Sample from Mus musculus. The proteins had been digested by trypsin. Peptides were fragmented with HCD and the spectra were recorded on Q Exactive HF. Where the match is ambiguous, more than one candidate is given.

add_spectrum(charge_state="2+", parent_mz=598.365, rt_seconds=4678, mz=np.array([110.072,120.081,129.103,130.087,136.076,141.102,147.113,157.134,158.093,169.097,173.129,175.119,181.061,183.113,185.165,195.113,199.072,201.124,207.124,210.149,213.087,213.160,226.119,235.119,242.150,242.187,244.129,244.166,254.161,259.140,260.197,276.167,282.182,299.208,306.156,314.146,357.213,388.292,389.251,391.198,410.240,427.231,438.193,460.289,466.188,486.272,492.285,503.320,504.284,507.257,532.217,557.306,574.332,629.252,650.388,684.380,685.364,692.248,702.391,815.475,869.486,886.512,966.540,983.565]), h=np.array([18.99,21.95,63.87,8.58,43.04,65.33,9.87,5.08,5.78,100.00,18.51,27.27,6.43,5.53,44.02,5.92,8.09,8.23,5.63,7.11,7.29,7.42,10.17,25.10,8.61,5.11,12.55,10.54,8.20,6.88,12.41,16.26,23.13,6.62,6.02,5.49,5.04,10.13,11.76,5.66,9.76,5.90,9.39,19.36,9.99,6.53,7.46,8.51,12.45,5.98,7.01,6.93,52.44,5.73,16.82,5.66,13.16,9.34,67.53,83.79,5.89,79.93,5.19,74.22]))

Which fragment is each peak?
175.119 [y1], 276.167 [y2], 389.251 [y3], 460.289 [y4], 574.332 [y5], 702.391 [y6], 815.475 [y7], 886.512 [y8], 983.565 [y9], 492.285 [y9++], 213.160 [b2], 158.093 [y1-NH3], 259.140 [y2-NH3], 557.306 [y5-NH3], 684.380 [y6-H2O], 685.364 [y6-NH3], 869.486 [y8-NH3], 966.540 [y9-NH3], 185.165 [a2], 141.102 [internal PA-CO], 169.097 [internal PA], 242.150 [internal LQ], 282.182 [internal PAL], 314.146 [internal QNA], 410.240 [internal PALQ], 427.231 [internal ALQN]

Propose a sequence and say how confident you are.
LVPALQNAITR, probability 99%

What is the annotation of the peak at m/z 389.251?
The peak at m/z 389.251 belongs to y3, i.e. the last 3 residues (ITR), charge 1+.

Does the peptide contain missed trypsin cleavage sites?
The peptide contains none.

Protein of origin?
Aldehyde dehydrogenase family 3 member B3 (Aldh3b3, J3QMK6), residues 273 to 283 (not unique: other genes encoding it, 1).

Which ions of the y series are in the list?
y1, y2, y3, y4, y5, y6, y7, y8 and y9.